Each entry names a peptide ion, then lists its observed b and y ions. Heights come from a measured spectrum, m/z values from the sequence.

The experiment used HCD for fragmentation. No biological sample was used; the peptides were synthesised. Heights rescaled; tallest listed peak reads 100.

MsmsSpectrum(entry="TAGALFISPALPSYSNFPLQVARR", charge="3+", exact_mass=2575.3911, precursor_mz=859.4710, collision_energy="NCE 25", m_z=np.array([173.092,175.119,230.114,301.151,414.235,561.303,674.387,761.419,767.910,824.452,908.497,952.013,1008.555,1082.089,1138.631,1139.646,1174.150,1202.660]), int=np.array([4,1,12,27,21,20,10,5,9,2,69,100,74,65,20,17,1,5]), label=["b2","y1","b3","b4","b5","b6","b7","b8","y13++","y14++","y16++","y17++","y18++","y19++","y20++","b12","y21++","y22++"])

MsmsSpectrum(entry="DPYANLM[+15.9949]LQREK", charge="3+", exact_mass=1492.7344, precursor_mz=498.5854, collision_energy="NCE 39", m_z=np.array([147.113,213.087,276.155,376.150,410.721,432.257,467.263,524.284,559.803,560.315,561.230,641.335,673.399,820.435,933.519,1047.562]), int=np.array([96,41,10,17,18,33,26,24,49,90,9,23,100,40,16,11]), label=["y1","b2","y2","b3","y6++","y3","y7++","y8++","y9++","y4","b5","y10++","y5","y6","y7","y8"])

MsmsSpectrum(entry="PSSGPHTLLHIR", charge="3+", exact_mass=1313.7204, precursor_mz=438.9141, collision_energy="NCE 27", m_z=np.array([175.119,185.092,282.132,332.656,376.742,425.262,445.740,493.798,522.309,538.346,565.825,609.341,651.430,752.478]), int=np.array([9,10,13,10,4,12,3,4,16,14,39,100,13,19]), label=["y1","b2","b6++","b7++","y6++","y3","b9++","y8++","y9++","y4","y10++","y11++","y5","y6"])